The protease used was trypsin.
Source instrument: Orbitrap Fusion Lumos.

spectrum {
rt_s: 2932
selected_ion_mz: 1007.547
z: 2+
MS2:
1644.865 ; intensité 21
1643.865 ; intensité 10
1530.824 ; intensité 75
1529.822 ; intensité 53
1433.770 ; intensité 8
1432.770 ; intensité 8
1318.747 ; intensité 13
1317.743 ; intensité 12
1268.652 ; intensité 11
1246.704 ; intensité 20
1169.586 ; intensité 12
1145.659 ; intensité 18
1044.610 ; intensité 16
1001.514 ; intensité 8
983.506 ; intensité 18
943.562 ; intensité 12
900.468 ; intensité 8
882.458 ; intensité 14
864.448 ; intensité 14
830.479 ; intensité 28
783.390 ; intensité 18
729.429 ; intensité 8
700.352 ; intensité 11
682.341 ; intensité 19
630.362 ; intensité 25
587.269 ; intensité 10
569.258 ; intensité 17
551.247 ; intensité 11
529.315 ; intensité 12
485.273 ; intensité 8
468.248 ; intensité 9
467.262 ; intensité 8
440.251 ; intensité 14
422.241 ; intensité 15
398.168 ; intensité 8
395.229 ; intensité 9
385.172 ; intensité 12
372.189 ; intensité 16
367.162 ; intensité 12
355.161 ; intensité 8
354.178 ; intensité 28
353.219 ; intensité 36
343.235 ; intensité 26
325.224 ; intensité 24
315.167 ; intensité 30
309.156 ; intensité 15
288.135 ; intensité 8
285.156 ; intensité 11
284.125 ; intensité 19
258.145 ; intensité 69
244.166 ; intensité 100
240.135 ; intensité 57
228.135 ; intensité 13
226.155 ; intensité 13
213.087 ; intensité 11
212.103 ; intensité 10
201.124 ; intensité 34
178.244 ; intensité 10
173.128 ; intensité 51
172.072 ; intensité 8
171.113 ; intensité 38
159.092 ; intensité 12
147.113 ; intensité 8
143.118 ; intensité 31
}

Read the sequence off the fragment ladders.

A neutral mass of 2013.079 Da follows from the precursor at m/z 1007.547 with charge 2+.

y series read C-terminus first; origin at water plus a proton (19.018):
y1 147.113: +128.095 = K
y2 244.166: +97.053 = P
y3 343.235: +99.069 = V
y4 529.315: +186.080 = W
y5 630.362: +101.047 = T
y6 729.429: +99.067 = V
y7 830.479: +101.050 = T
y8 943.562: +113.083 = L/I
y9 1044.610: +101.048 = T
y10 1145.659: +101.049 = T
y11 1246.704: +101.045 = T
y12 1317.743: +71.039 = A
y13 1432.770: +115.027 = D
y14 1529.822: +97.052 = P
y15 1643.865: +114.043 = N
From the last y ion up to MH+: 370.22 = a gap of unknown composition

Here is the b series, read from the N-terminus and starting from a proton (1.007):
b2 171.113: +170.106 = a mass that would fit A + V, or G + L/I
b3 258.145: +87.032 = S
b5 485.273: +227.128 = a mass that would fit A + R, or L/I + N, or Q + V

Across the two ladders, b 258.145 to the complement of y 1643.865: 113.08 = L/I

These steps get as far as (170.106 Da)SLNPDATTTLTVTWVPK, leaving the gaps open. L stands for leucine or isoleucine, which have the same mass.

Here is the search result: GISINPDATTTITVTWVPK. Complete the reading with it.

GI weighs 170.106, for the gap of 170.106.
Total: 2013.078 Da calculated, 2013.079 Da from the precursor.

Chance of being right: 0.99
Ions assigned:
143.118 → a2
147.113 → y1
159.092 → immonium W
171.113 → b2
173.128 → internal IS-28
201.124 → internal IS
212.103 → internal NP
213.087 → internal PD
226.155 → y2-18
228.135 → internal IN
240.135 → b3-18
244.166 → y2
258.145 → b3
284.125 → internal PDA
288.135 → internal TW
315.167 → internal SIN
325.224 → y3-18
343.235 → y3
353.219 → b4-18
385.172 → internal PDAT
398.168 → internal NPDA
467.262 → b5-18
468.248 → b5-17
485.273 → b5
529.315 → y4
587.269 → internal PDATTT
630.362 → y5
729.429 → y6
830.479 → y7
943.562 → y8
1044.610 → y9
1145.659 → y10
1246.704 → y11
1317.743 → y12
1318.747 → y12+i
1432.770 → y13
1433.770 → y13+i
1529.822 → y14
1530.824 → y14+i
1643.865 → y15